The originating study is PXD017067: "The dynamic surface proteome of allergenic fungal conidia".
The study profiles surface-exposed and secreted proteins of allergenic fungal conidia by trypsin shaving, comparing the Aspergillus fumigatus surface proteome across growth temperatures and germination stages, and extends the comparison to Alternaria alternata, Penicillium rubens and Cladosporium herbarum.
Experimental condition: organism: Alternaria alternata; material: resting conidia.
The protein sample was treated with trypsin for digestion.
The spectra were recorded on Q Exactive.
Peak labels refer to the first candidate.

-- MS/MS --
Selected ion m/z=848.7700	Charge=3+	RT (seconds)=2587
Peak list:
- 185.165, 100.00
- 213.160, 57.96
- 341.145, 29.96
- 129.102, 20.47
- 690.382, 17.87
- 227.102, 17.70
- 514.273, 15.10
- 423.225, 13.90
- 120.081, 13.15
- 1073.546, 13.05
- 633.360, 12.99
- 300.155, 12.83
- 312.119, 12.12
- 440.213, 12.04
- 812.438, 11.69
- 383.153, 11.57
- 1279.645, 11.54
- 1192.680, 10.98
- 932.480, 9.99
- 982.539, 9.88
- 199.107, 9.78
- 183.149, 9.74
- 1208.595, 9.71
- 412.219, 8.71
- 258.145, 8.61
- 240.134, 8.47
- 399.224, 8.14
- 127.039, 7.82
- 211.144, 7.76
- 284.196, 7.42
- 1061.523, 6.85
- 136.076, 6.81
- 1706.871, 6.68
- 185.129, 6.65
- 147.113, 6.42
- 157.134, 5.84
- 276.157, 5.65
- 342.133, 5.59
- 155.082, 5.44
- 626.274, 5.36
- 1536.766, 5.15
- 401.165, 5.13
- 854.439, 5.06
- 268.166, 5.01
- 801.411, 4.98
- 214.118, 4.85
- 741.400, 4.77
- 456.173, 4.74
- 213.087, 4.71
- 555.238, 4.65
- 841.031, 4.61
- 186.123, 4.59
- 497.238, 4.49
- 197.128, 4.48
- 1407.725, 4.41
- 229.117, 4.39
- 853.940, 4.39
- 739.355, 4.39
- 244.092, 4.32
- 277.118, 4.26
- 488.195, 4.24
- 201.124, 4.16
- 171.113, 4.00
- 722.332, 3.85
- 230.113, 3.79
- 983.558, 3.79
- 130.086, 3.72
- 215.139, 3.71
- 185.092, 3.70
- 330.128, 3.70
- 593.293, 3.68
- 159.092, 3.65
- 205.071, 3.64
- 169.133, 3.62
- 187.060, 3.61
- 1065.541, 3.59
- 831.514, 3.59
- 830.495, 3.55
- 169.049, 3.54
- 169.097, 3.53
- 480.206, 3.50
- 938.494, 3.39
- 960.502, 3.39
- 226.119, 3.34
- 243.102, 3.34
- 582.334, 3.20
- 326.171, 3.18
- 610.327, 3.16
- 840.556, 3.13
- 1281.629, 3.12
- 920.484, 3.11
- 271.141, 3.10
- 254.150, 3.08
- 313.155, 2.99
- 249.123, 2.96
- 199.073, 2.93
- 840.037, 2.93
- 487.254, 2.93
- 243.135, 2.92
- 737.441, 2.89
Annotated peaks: {"147.113": "y1", "276.157": "y2", "423.225": "y3", "633.360": "y5", "690.382": "y6", "932.480": "y8", "1061.523": "y9", "1208.595": "y10", "1407.725": "y12", "1536.766": "y13", "1706.871": "y15", "853.940": "y15^2", "960.502": "y17^2", "1073.546": "y19^2", "213.160": "b2", "284.196": "b3", "399.224": "b4", "739.355": "b7", "129.102": "y1-H2O", "130.086": "y1-NH3", "258.145": "y2-H2O", "801.411": "y7-NH3", "722.332": "b7-NH3", "185.165": "a2", "155.082": "int(GP)", "157.134": "int(LA-CO)", "171.113": "int(GL)", "183.149": "int(PL-CO)", "185.092": "int(DP-CO)", "185.129": "int(LA)", "186.123": "int(NV-CO)", "199.107": "int(PE-CO)", "211.144": "int(PL)", "213.087": "int(DP)", "214.118": "int(NV)", "215.139": "int(LE-CO)", "227.102": "int(PE)", "243.135": "int(LE)", "244.092": "int(EN)", "249.123": "int(FE-CO)", "268.166": "int(GPL)", "271.141": "int(NVG)", "277.118": "int(FE)", "300.155": "int(LAD)", "341.145": "int(PEN)", "440.213": "int(PENV)", "456.173": "int(DPEN)", "487.254": "int(PLFE)", "497.238": "int(PENVG)", "120.081": "immonium F", "854.439": "y15^2+i"}
First choice: VLADPENVGLEKAFENQGPLFEK (confident, 99%)
Molecular formula: C115H178N28O37
Calculated monoisotopic mass: 2543.2908 Da
Bonds covered: 16 of 22
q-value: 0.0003
Protein: Isoleucine--tRNA ligase, cytoplasmic (AA0117_g3765, A0A177DV08)
Location: 1011-1033
Measured neutral mass: 2543.288 Da